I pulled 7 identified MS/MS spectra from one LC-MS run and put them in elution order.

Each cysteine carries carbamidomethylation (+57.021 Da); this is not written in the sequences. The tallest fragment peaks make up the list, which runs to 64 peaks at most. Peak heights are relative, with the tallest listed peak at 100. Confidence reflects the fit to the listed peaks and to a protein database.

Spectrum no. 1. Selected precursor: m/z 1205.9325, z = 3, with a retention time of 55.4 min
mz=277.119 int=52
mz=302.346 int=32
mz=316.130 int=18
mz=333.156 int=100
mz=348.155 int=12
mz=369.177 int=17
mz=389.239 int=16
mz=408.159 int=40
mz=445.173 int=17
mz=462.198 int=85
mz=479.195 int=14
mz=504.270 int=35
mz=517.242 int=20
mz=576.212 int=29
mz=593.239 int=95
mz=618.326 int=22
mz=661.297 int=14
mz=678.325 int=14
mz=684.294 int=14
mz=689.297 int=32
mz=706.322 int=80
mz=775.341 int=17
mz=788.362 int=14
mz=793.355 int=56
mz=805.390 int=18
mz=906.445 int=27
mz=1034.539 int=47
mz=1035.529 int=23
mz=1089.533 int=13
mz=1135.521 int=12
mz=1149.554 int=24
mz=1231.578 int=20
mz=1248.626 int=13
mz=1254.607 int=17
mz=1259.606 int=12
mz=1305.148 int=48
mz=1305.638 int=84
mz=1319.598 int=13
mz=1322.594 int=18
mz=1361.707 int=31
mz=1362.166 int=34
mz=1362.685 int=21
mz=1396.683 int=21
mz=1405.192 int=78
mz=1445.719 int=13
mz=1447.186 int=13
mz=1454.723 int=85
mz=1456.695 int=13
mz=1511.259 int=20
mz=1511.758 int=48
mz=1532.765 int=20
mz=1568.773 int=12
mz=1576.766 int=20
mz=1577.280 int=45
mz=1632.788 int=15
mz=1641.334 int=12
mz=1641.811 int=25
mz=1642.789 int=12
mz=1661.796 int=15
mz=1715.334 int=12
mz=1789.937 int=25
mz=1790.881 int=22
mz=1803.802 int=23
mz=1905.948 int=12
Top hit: NAFEMIVSITTTQTTADKEGNIVDKISSDDLEK picked at isotope +2 [secure]
Modifications: none | Formula: C153H253N39O59S | Backbone bonds with an ion: 20 of 32 | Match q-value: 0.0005
Assigned peaks:
277.119 → internal FE
316.130 → b_3-NH3
333.156 → b_3
348.155 → internal AFE
389.239 → y_3
408.159 → internal FEM
445.173 → b_4-NH3
462.198 → b_4
479.195 → internal AFEM
504.270 → y_4
576.212 → b_5-NH3
593.239 → b_5
678.325 → a_6
689.297 → b_6-NH3
706.322 → b_6
775.341 → y_7-H2O
788.362 → b_7-NH3
793.355 → y_7
805.390 → b_7
906.445 → y_8
1034.539 → y_9
1089.533 → y_20++
1149.554 → y_10
1248.626 → y_11
1254.607 → y_23++
1305.148 → y_24++
1361.707 → y_12
1396.683 → y_26-NH3++
1405.192 → y_26++
1445.719 → b_27-H2O++
1454.723 → b_27++
1511.259 → y_28++
1511.758 → y_28++ 13C
1532.765 → y_14
1576.766 → y_29++
1577.280 → y_29++ 13C
1632.788 → y_30-NH3++
1641.334 → y_30++
1661.796 → y_15
1789.937 → y_16

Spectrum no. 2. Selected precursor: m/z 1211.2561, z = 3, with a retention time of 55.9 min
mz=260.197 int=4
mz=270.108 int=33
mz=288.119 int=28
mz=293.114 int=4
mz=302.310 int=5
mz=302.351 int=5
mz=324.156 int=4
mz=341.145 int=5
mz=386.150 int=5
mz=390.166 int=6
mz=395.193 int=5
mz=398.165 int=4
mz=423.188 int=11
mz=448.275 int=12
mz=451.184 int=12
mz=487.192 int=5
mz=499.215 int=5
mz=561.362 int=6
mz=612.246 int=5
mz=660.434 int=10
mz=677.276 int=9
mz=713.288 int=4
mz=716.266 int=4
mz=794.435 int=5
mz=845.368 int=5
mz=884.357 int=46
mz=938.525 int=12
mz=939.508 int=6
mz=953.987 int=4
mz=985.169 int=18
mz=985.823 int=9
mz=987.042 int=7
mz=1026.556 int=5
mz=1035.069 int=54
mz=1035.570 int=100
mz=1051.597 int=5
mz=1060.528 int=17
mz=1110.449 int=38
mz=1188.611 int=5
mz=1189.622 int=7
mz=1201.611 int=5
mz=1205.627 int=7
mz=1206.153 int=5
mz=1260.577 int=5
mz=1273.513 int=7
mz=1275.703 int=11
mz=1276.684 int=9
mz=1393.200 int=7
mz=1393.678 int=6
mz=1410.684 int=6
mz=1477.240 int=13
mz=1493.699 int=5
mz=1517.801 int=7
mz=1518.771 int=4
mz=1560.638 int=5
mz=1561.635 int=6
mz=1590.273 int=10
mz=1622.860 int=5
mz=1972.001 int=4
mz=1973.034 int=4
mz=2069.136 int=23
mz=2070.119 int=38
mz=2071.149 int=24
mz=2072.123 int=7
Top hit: ASEYPEPAGCTGPQDPPGTTVQ(deam)ISHIYDVLSTIK picked at isotope +2 [probable]
Modifications: deamidation on Q22 | Formula: C159H245N39O56S | Backbone bonds with an ion: 15 of 33
Assigned peaks:
260.197 → y_2
270.108 → b_3-H2O
288.119 → b_3
293.114 → internal EY
324.156 → internal PEP
341.145 → internal PQD
386.150 → internal PAGC
390.166 → internal EYP
395.193 → internal PEPA
423.188 → a_4
448.275 → y_4
451.184 → b_4
561.362 → y_5
612.246 → internal PEPAGC
660.434 → y_6
677.276 → b_6
845.368 → b_8
938.525 → y_8
987.042 → y_18++
1026.556 → y_19-H2O++
1035.570 → y_19++
1051.597 → y_9
1205.627 → y_22++
1275.703 → y_11
1393.200 → y_26++
1477.240 → y_28++
1517.801 → y_13
1560.638 → b_15
1561.635 → b_15 13C
1590.273 → y_30++
1973.034 → y_18
2070.119 → y_19

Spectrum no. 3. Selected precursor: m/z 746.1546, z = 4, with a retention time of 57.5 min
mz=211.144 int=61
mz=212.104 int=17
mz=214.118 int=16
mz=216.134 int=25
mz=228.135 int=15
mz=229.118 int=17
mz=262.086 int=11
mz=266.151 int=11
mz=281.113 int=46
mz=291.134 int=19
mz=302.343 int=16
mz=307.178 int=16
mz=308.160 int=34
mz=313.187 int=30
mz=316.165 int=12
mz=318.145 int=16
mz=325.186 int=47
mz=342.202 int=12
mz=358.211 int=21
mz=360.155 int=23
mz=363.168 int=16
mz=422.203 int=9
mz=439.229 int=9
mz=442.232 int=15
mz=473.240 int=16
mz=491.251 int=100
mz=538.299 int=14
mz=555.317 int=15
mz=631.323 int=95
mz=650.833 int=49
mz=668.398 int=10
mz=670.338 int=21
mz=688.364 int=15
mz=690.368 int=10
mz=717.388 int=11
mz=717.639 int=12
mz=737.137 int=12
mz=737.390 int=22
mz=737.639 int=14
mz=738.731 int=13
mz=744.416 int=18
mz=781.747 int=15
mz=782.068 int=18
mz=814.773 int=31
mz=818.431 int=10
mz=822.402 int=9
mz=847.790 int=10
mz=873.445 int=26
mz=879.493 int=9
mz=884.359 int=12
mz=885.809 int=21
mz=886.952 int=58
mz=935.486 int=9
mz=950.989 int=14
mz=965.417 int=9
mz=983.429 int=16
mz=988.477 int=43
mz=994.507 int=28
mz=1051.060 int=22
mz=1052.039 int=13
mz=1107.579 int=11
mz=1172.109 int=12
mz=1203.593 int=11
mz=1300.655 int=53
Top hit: NPINVVELLSKPDFLPSKDELPVMER picked at isotope +2 [secure]
Modifications: none | Formula: C134H219N33O41S | Backbone bonds with an ion: 16 of 25 | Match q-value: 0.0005
Assigned peaks:
211.144 → internal PI
212.104 → b_2
214.118 → internal NV
216.134 → internal SK
228.135 → internal IN
229.118 → internal VE
307.178 → b_3-H2O
308.160 → b_3-NH3
313.187 → internal NVV
316.165 → y_5++
325.186 → b_3
342.202 → internal VEL
358.211 → internal FLP
360.155 → internal PDF
422.203 → b_4-NH3
439.229 → b_4
442.232 → internal NVVE
473.240 → internal PDFL
538.299 → b_5
631.323 → y_5
650.833 → y_11++
670.338 → internal PSKDEL
738.731 → y_19+++
744.416 → y_6
781.747 → y_20+++
814.773 → y_21+++
847.790 → y_22+++
873.445 → y_7
879.493 → b_8
885.809 → y_23+++
886.952 → y_15++
950.989 → y_16++
988.477 → y_8
994.507 → y_17++
1051.060 → y_18++
1107.579 → y_19++
1172.109 → y_20++
1203.593 → y_10
1300.655 → y_11

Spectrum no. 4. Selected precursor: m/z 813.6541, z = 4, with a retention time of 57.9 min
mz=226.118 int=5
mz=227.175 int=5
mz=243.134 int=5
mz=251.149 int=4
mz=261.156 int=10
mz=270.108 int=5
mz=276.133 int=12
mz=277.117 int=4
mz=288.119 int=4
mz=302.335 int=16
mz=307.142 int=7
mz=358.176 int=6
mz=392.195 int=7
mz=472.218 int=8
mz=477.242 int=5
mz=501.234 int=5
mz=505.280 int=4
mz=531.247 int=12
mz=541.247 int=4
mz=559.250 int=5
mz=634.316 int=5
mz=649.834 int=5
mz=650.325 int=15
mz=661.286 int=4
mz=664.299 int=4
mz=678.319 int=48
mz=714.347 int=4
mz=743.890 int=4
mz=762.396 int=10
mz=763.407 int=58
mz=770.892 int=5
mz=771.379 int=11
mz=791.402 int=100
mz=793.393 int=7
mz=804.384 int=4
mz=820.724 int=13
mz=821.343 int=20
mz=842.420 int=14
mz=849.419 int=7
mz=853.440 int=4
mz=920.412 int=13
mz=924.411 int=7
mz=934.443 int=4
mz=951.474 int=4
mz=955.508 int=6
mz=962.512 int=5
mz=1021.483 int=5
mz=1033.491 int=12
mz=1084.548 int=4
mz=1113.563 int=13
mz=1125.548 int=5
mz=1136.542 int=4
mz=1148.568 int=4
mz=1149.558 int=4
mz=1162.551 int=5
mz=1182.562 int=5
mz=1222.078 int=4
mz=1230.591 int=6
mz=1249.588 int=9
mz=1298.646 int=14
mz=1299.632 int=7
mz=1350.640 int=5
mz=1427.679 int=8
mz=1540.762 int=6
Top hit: RGWMFIPPYNSFDVIEGQGTIAHELMNK picked at isotope +1 [probable] or RGWMFIPPYN(deam)SFDVIEGQGTIAHELMNK [outside chance]
Modifications: none | Formula: C148H220N38O41S2 | Backbone bonds with an ion: 16 of 27 | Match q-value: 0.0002
Assigned peaks, taking the likeliest candidate:
243.134 → internal IE
261.156 → y_2
358.176 → internal PPY
392.195 → y_3
472.218 → internal PPYN
505.280 → y_4
531.247 → b_4
559.250 → internal PPYNS
634.316 → y_5
649.834 → y_12++
650.325 → a_5
661.286 → b_5-NH3
678.319 → b_5
714.347 → y_13++
763.407 → a_6
770.892 → y_14++
771.379 → y_6
791.402 → b_6
820.724 → y_22+++
842.420 → y_7
951.474 → y_17++
955.508 → y_8
1113.563 → y_10
1148.568 → b_9
1222.078 → y_22-NH3++
1230.591 → y_22++
1298.646 → y_12
1427.679 → y_13
1540.762 → y_14

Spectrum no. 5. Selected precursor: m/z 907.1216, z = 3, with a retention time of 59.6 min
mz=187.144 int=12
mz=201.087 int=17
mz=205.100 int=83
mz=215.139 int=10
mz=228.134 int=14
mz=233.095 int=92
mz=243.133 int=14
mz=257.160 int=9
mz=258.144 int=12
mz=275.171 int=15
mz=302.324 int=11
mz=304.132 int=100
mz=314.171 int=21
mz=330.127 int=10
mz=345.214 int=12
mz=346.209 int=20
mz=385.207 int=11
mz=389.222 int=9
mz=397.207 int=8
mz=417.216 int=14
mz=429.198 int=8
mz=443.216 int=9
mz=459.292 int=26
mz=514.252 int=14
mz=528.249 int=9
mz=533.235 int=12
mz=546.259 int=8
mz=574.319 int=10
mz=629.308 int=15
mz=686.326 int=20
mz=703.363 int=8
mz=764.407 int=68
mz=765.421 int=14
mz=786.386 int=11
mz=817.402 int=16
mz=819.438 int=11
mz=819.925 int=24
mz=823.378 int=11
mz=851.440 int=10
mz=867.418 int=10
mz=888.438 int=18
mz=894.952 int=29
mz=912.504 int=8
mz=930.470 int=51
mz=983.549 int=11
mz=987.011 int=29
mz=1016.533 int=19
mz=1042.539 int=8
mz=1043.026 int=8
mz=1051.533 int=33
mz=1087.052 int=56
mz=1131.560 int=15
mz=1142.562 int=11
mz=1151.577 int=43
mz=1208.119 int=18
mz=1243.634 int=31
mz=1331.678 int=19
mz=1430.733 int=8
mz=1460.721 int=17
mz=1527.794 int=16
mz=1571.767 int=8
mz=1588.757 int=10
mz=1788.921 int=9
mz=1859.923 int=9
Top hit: TMALEAEIASLQESLDKANEDLAQK picked at isotope +1 [secure]
Modifications: none | Formula: C114H192N30O44S | Backbone bonds with an ion: 20 of 24 | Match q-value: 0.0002
Assigned peaks:
201.087 → internal EA
205.100 → a_2
215.139 → internal LE-CO
233.095 → b_2
243.133 → internal LE
257.160 → y_2-H2O
258.144 → y_2-NH3
275.171 → y_2
304.132 → b_3
314.171 → internal ALE
330.127 → internal EAE
346.209 → y_3
385.207 → internal ALEA
389.222 → a_4
417.216 → b_4
429.198 → internal EDLA
443.216 → internal LEAE
459.292 → y_4
528.249 → b_5-H2O
546.259 → b_5
574.319 → y_5
703.363 → y_6
786.386 → y_14-NH3++
817.402 → y_7
851.440 → y_15++
888.438 → y_8
894.952 → y_16++
930.470 → b_9
987.011 → y_18++
1016.533 → y_9
1042.539 → y_19-H2O++
1043.026 → y_19-NH3++
1051.533 → y_19++
1087.052 → y_20++
1131.560 → y_10
1142.562 → y_21-H2O++
1151.577 → y_21++
1208.119 → y_22++
1243.634 → y_23++
1331.678 → y_12
1460.721 → y_13
1571.767 → y_14-NH3
1859.923 → y_17

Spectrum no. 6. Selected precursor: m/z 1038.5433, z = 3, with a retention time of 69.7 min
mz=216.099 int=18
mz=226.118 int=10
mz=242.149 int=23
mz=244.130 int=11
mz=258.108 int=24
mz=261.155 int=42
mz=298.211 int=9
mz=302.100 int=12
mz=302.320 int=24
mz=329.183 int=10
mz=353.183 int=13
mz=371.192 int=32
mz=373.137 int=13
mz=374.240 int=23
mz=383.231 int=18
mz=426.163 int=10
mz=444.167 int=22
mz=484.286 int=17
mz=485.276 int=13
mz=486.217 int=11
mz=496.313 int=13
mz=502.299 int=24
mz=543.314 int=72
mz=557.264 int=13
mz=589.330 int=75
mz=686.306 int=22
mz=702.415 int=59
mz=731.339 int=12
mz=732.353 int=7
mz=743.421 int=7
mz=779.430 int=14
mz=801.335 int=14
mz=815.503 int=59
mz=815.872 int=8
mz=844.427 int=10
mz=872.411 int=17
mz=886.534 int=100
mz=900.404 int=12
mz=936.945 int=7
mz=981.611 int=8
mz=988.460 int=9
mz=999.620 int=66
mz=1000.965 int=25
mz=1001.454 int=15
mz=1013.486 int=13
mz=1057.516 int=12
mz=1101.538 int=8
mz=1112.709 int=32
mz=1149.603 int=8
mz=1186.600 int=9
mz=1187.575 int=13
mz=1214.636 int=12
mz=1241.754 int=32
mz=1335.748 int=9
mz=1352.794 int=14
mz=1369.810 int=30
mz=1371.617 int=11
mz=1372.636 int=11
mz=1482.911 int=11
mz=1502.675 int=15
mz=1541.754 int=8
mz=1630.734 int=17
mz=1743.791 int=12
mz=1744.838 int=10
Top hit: ADEGALEDVLDKDMQIQELLAIISQLNK picked at isotope +1 [secure]
Modifications: none | Formula: C134H226N34O48S | Backbone bonds with an ion: 21 of 27 | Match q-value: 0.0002
Assigned peaks:
216.099 → internal SQ
242.149 → internal QI
244.130 → y_2-NH3
258.108 → internal QE
261.155 → y_2
302.100 → internal DEG
329.183 → internal ISQ
353.183 → internal IQE-H2O
371.192 → internal IQE
373.137 → b_4
374.240 → y_3
426.163 → b_5-H2O
444.167 → b_5
485.276 → y_4-NH3
502.299 → y_4
557.264 → b_6
589.330 → y_5
686.306 → b_7
702.415 → y_6
801.335 → b_8
815.503 → y_7
815.872 → b_15++
872.411 → b_16++
886.534 → y_8
900.404 → b_9
981.611 → y_9-H2O
999.620 → y_9
1000.965 → b_18++
1013.486 → b_10
1057.516 → b_19++
1112.709 → y_10
1241.754 → y_11
1352.794 → y_12-NH3
1369.810 → y_12
1371.617 → b_13
1482.911 → y_13
1502.675 → b_14
1630.734 → b_15
1743.791 → b_16

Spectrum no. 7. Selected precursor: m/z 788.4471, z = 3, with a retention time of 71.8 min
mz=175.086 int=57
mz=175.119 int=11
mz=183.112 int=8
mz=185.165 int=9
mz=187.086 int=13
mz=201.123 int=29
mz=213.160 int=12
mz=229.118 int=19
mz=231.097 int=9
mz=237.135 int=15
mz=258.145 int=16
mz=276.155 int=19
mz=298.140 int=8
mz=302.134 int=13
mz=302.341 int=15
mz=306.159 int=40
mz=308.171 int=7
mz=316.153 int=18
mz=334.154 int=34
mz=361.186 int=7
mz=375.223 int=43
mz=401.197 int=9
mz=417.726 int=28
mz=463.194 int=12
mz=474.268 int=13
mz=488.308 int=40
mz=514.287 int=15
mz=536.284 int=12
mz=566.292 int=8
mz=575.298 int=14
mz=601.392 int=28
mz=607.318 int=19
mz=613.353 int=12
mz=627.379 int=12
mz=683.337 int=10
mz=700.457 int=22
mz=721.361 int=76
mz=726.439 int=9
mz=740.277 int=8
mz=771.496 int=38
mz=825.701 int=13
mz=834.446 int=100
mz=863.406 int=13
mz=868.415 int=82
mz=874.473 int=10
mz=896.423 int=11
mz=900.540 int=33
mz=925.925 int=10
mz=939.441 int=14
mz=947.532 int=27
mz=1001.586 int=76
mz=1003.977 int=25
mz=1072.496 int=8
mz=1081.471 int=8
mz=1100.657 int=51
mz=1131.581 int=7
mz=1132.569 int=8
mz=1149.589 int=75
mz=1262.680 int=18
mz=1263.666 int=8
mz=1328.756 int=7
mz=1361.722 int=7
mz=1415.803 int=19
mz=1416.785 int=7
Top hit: VHADLANLLSDIVTEAVLIVEK picked at isotope +1 [secure]
Modifications: none | Formula: C106H180N26O34 | Backbone bonds with an ion: 18 of 21 | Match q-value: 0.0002
Assigned peaks:
183.112 → internal LS-H2O
185.165 → internal IV-CO
201.123 → internal LS
213.160 → internal IV
229.118 → internal DL
231.097 → internal TE
237.135 → b_2
258.145 → y_2-H2O
276.155 → y_2
302.134 → internal TEA
308.171 → b_3
361.186 → b_7++
375.223 → y_3
417.726 → b_8++
474.268 → b_9++
488.308 → y_4
536.284 → b_5
566.292 → b_11-H2O++
575.298 → b_11++
601.392 → y_5
607.318 → b_6
700.457 → y_6
721.361 → b_7
771.496 → y_7
834.446 → b_8
900.540 → y_8
947.532 → b_9
1001.586 → y_9
1100.657 → y_10
1131.581 → b_11-H2O
1132.569 → b_11-NH3
1149.589 → b_11
1262.680 → b_12
1328.756 → y_12
1415.803 → y_13

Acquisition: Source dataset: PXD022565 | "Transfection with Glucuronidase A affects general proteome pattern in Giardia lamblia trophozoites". Material from Giardia duodenalis assemblage B was analysed. Trophozoite pellets lysed in 8 M urea, reduced, alkylated, acetone precipitated, trypsin digested; 500 ng injected in triplicate on EASY-nLC 1000 C18 60 min gradient, Q Exactive HF, top-15 data-dependent acquisition. The sample: strain: WBC6; material: trophozoites; genotype: wild type (untransfected); medium: modified TYI-S-33. Protease for the digest: trypsin. Fragmentation was carried out by HCD, with Q Exactive HF as the instrument.